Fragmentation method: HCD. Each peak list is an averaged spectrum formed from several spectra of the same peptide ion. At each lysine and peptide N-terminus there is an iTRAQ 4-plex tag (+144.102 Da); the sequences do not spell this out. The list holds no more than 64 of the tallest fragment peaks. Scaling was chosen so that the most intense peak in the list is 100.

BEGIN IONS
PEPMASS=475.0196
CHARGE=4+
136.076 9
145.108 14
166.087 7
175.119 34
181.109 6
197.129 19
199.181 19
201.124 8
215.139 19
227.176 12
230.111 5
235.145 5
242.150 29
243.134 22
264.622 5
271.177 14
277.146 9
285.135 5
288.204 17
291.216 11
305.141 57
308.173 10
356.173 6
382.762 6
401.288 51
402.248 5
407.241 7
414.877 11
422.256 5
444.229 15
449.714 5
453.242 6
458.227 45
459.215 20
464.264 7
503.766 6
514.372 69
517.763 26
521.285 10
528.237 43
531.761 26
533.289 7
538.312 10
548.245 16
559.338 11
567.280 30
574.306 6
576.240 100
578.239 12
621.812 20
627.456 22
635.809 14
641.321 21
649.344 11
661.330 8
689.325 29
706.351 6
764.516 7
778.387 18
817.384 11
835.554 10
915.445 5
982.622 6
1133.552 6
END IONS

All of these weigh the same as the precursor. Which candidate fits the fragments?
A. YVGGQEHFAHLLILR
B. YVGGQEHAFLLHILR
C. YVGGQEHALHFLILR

A, that is, YVGGQEHFAHLLILR.

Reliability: confident, 99%
Ion assignments:
m/z 175.119: y1
m/z 288.204: y2
m/z 401.288: y3
m/z 514.372: y4
m/z 627.456: y5
m/z 764.516: y6
m/z 382.762: y6++
m/z 835.554: y7
m/z 982.622: y8
m/z 308.173: b1
m/z 407.241: b2
m/z 464.264: b3
m/z 521.285: b4
m/z 649.344: b5
m/z 778.387: b6
m/z 915.445: b7
m/z 458.227: b7++
m/z 531.761: b8++
m/z 1133.552: b9
m/z 567.280: b9++
m/z 635.809: b10++
m/z 271.177: y2-NH3
m/z 449.714: b7-NH3++
m/z 199.181: int LL-CO
m/z 227.176: int LL
m/z 285.135: int HF
m/z 356.173: int HFA
m/z 136.076: imm(Y)
m/z 145.108: intact tag